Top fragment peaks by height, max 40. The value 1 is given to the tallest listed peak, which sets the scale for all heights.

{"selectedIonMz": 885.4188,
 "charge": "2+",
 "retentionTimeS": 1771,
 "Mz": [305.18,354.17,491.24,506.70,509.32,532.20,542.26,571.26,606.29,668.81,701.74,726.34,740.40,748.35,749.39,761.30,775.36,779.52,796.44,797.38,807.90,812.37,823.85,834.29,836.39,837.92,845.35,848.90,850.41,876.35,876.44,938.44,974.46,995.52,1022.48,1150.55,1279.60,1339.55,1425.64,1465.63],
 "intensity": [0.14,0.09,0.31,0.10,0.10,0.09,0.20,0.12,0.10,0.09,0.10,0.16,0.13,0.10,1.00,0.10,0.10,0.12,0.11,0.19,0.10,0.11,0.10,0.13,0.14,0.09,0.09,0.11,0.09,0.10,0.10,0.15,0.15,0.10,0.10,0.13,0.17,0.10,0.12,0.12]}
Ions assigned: 305.18 = y3 +ASK; 491.24 = y5 +GE; 748.35 = y7 +QE; 749.39 = y14^2; 542.26 = b4; 726.34 = b6 +PS; 797.38 = b7 +A; 1022.48 = b9 +PQ; 1150.55 = b10 +Q; 1279.60 = b11 +E; 668.81 = b12^2 +G; 1465.63 = b13 +E; 812.37 = b15^2 +AS; 876.44 = b8-H2O
Candidate sequences: {"(+27.99)-EDLRPSAPQQEGEASK": "favoured"}

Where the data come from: Sampled organism(s): Homo sapiens. Recorded for this sample: material: cerebral cortex; clinical group: chronic traumatic encephalopathy; extract: sarkosyl-insoluble fraction. Proteins were proteolysed with trypsin. Recorded on timsTOF Pro.